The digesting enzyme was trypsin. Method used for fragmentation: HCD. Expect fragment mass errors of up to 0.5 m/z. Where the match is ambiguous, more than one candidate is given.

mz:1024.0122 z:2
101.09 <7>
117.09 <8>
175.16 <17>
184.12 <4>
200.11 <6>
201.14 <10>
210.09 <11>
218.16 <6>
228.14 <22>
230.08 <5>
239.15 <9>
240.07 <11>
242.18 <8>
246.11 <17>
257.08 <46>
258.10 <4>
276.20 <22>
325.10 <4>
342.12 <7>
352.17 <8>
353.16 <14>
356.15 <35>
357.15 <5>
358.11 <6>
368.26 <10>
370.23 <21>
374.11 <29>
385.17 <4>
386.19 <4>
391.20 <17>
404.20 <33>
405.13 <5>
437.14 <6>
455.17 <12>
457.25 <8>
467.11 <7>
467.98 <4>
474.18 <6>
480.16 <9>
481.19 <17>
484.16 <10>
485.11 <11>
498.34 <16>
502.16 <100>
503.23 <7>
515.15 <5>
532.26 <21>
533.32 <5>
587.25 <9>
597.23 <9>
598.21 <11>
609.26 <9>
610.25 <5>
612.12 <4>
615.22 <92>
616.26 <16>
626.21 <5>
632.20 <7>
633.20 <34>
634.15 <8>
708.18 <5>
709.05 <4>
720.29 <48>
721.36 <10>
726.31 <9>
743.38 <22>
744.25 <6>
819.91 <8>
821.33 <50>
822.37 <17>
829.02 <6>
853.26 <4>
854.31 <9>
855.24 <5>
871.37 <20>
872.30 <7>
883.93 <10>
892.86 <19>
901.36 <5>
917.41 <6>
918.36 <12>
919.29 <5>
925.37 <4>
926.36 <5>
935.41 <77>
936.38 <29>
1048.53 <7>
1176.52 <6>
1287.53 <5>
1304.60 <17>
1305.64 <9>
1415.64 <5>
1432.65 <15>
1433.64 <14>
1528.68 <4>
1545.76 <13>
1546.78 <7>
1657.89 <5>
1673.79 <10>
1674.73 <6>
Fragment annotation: y1 (175.16), y2 (276.20), y3 (404.20), y4 (532.26), y5 (633.20), y6 (720.29), y7 (821.33), y8 (935.41), y9 (1048.53), y10 (1176.52), y11 (1304.60), y12 (1432.65), y13 (1545.76), y14 (1673.79), y15²⁺ (901.36), b2 (246.11), b3 (374.11), b4 (502.16), b5 (615.22), b6 (743.38), b7 (871.37), y4-NH3 (515.15), y8-H2O (917.41), y8-NH3 (918.36), y11-NH3 (1287.53), y12-NH3 (1415.64), y13-NH3 (1528.68), b2-H2O (228.14), b3-H2O (356.15), b4-H2O (484.16), b4-NH3 (485.11), b5-H2O (597.23), b5-NH3 (598.21), b6-NH3 (726.31), b7-H2O (853.26), b7-NH3 (854.31), a1 (117.09), a2 (218.16), a4 (474.18), a5 (587.25), y3 M+1 (405.13), b4 M+1 (503.23), y4 M+1 (533.32), y5 M+1 (634.15), y6 M+1 (721.36), b6 M+1 (744.25), y7 M+1 (822.37), b7-NH3 M+1 (855.24), b7 M+1 (872.30), y8-NH3 M+1 (919.29), y8 M+1 (936.38), y11 M+1 (1305.64), y12 M+1 (1433.64), y13 M+1 (1546.78), y14 M+1 (1674.73)
Best hit: [Carbamidomethyl]-STQQLQQQLNTSTQQTR
Confidence: moderate
Lower-ranked matches: none found